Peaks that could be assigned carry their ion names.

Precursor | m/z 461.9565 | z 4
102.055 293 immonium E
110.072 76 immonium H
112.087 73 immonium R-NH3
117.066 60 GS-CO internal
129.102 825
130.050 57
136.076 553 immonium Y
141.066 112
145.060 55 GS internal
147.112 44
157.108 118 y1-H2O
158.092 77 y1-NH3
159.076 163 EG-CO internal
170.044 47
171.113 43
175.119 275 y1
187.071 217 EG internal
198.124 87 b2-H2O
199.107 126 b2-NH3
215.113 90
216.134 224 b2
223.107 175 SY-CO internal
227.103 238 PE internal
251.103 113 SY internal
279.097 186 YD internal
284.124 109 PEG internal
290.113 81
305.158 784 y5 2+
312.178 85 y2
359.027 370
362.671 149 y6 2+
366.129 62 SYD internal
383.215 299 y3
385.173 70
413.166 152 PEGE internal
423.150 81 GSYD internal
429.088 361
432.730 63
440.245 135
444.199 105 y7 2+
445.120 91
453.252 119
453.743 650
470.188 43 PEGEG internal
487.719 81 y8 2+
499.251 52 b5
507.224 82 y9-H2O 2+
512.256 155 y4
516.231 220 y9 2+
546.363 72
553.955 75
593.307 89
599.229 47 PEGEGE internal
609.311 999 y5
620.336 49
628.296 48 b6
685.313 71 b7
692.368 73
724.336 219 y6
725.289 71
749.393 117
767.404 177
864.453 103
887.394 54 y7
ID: SKPEGEGEGSYDPEAHR
Probability: 99%
Next best: none
Calculated monoisotopic mass: 1843.7973 Da | Share of listed intensity explained: 64% | Backbone bonds with an ion: 13 of 16 | Protein match: Ribosomal protein L5, putative (BN1205_011140, B9PV52) | Protein's organism: Toxoplasma gondii | Termini: one end was not made by the enzyme

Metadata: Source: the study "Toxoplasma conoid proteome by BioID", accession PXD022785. The sample material stems from Toxoplasma gondii RH. Sample conditions: strain: RH Δku80 TATi; material: tachyzoites; treatment: biotin; dose: 150 µM; time: 24 h; medium: ED1 medium in human foreskin fibroblasts; extract: streptavidin pulldown. The peptides come from proteins digested with trypsin. For these measurements the instrument was Q Exactive.